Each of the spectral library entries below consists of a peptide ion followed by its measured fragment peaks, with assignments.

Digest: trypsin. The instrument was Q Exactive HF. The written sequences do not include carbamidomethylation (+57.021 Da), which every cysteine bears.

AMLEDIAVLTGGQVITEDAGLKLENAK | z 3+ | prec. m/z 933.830
156.438 91
171.113 122 internal AV
175.090 170 a2
175.118 109
186.087 127 internal GQ
197.128 149 internal LT-H2O
203.084 879 b2
215.139 164 internal LT
243.108 455 internal GGQ
243.132 204 internal LE
300.154 203 internal DIA
316.167 173 b3
332.193 265 y3
342.176 167 internal GGQV
358.160 639 internal LED
399.219 173
425.208 154
443.227 184 y4-H2O
542.221 204 b5-H2O
556.308 240 y5-H2O
560.235 419 b5
574.318 242 y5
702.414 242 y6
742.420 186
746.431 180
843.437 199 b8
871.974 507 y17 2+
922.485 424 y18 2+
979.032 204 y19 2+
979.539 556
1026.524 177
1028.565 199 y20 2+
1058.586 187 y10
1059.589 228 y10 M+1
1064.590 217
1187.620 195 y11
1288.667 888 y12
1290.661 226
1401.758 999 y13
Posterior probability: 99%

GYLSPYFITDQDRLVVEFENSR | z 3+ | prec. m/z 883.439
157.096 20 internal SP-CO
173.128 56 internal LS-CO
175.118 87 y1
185.092 55 internal SP
187.143 14
193.096 548 a2
201.123 197 internal LS
221.091 523 b2
233.127 238 internal PY-CO
235.107 20
246.155 18
261.123 195 internal PY
263.101 22
283.142 21
289.154 62
308.125 16
316.163 18 b3-H2O
334.174 256 b3
334.212 16
343.168 34
348.154 38 internal SPY
360.198 83
364.184 17 internal YLS
376.184 39 internal VEF
393.213 22 a4
403.196 63 b4-H2O
408.189 126 internal PYF
421.207 141 b4
479.265 21
489.242 17
495.222 21 internal SPYF
624.836 22 y10 2+
625.330 19
652.300 119 y5
743.365 22
744.386 20
744.876 19
748.218 14
753.385 373
781.346 65 y6
803.024 15
810.895 47
811.401 60
861.422 252
880.412 91 y7
910.957 265 y15 2+
975.990 18
979.480 57 y8
984.490 400 y16 2+
1047.489 17
1057.517 22 y17-NH3 2+
1066.023 174 y17 2+
1092.556 60 y9
1093.033 46
1105.549 36 y18-H2O 2+
1106.027 58 y18-NH3 2+
1114.547 999 y18 2+
1144.555 20
1149.062 45 y19-H2O 2+
1158.062 467 y19 2+
1214.608 127 y20 2+
1576.779 43
1704.803 23
1705.802 44
Posterior probability: 99%

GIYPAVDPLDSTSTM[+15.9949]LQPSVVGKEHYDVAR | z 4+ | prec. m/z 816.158
167.081 61 internal PS-H2O
169.096 393 internal PA
171.112 178 b2
175.118 107 y1
183.148 68
185.092 63 internal PS
233.129 54 internal YP-CO
242.149 49 internal LQ
249.088 48 internal TM[+15.9949]
261.125 62 internal YP
266.148 139 internal PSV-H2O
268.165 227 internal PAV
284.159 140 internal PSV
289.154 59
326.168 205 internal DPL
334.174 170 b3
345.222 294 y3
383.190 594 internal PAVD
383.233 52
389.181 92 internal M[+15.9949]LQ
460.251 59 y4
480.241 39 internal PAVDP
486.587 54
537.772 127 y9 2+
546.256 123
555.759 42
587.300 113 y10 2+
593.329 51 internal PAVDPL
601.337 47 b6
606.281 48 y5-NH3
623.312 61 y5
636.838 152 y11 2+
680.354 111 y12 2+
708.352 211
728.876 987 y13 2+
729.377 999 y13 2+ M+1
760.374 198 y6
783.902 107 y14-H2O 2+
784.401 226 y14-NH3 2+
785.388 114
786.401 41
792.905 55 y14 2+
795.395 57 b8-H2O
849.449 115 y15 2+
850.432 126
871.413 109 y7-H2O
889.410 191 y7
891.435 59
922.964 46 y16 2+
973.479 103 y17 2+
1017.010 44 y18 2+
1017.503 181 y8
1074.523 403 y9
1111.548 117
1168.543 61 y21 2+
1173.594 226 y10
1225.113 49 y22 2+
1241.615 53
1272.649 63 y11
1273.630 172 y23 2+
1359.688 59 y12
1360.658 48
1456.743 564 y13
1584.809 60 y14
Posterior probability: 99%